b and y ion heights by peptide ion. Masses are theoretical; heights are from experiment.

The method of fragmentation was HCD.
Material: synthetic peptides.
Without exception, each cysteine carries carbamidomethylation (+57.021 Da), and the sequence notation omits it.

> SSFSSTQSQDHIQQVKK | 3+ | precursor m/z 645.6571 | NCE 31
147.113 9 y1
175.071 18 b2
275.208 8 y2
322.140 6 b3
374.276 4 y3
409.172 4 b4
562.315 4 y9++
605.831 9 y10++
669.860 9 y11++
720.384 29 y12++
763.900 47 y13++
807.416 100 y14++
880.536 6 y7
880.950 47 y15++
924.466 6 y16++
1210.654 6 y10

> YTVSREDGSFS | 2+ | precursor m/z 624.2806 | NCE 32
106.050 10 y1
253.118 30 y2
265.118 23 b2
454.709 1 b8++
498.225 2 b9++
607.320 5 b5
736.362 3 b6
797.342 6 y7
851.389 21 b7
884.374 50 y8
908.411 19 b8
983.443 78 y9
995.443 100 b9
1084.491 37 y10
1142.511 9 b10

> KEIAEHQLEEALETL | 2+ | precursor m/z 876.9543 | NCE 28
132.102 11 y1
233.150 31 y2
258.145 1 b2
362.192 6 y3
371.229 4 b3
418.717 2 b7++
442.266 2 b4
475.276 4 y4
539.780 9 b9++
546.313 1 y5
571.309 5 b5
604.301 33 b10++
639.820 100 b11++
696.362 51 b12++
708.367 10 b6
760.883 65 b13++
804.399 2 y7
811.407 33 b14++
836.426 7 b7
949.510 11 b8
1078.553 11 b9
1182.600 2 y10
1207.595 9 b10
1278.632 14 b11
1391.717 12 b12
1520.759 3 b13

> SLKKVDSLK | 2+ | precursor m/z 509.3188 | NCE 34
147.113 64 y1
201.123 18 b2
260.197 11 y2
329.218 6 b3
336.208 2 b6++
347.229 40 y3
409.261 47 y7++
457.313 8 b4
462.256 23 y4
465.803 13 y8++
556.382 9 b5
561.324 52 y5
671.409 49 b6
689.419 100 y6
758.441 7 b7
817.514 66 y7
871.525 14 b8

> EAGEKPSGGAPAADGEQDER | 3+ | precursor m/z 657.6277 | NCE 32
175.119 10 y1
201.087 7 b2
304.162 45 y2
419.188 8 y3
460.191 8 y8++
491.235 10 b11++
544.236 69 y10++
547.247 14 y4
676.290 13 y5
733.311 48 y6
848.338 100 y7
884.411 67 b10
919.375 73 y8
990.412 39 y9
1052.501 13 b12
1087.465 24 y10

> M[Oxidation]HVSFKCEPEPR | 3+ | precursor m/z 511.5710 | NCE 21
175.119 6 y1
249.637 7 y4++
272.172 82 y2
285.102 40 b2
384.170 22 b3
394.174 22 y6++
453.702 9 b7++
498.267 74 y4
518.223 72 b8++
575.271 46 y9++
624.806 73 y10++
627.310 12 y5
631.271 100 b10++
787.340 11 y6

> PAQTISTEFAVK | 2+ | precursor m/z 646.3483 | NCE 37
147.113 100 y1
169.097 52 b2
246.181 17 y2
297.156 35 b3
317.218 14 y3
398.203 16 b4
464.287 22 y4
593.329 17 y5
694.377 14 y6
781.409 33 y7
894.493 12 y8
995.541 18 y9

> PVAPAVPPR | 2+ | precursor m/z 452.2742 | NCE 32
175.119 18 y1
197.128 51 b2
268.166 29 b3
272.172 2 y2
318.695 21 y6++
354.214 3 y7++
365.218 2 b4
369.224 29 y3
436.255 2 b5
468.293 10 y4
535.324 1 b6
539.330 17 y5
632.377 1 b7
636.383 100 y6
707.420 66 y7
806.488 15 y8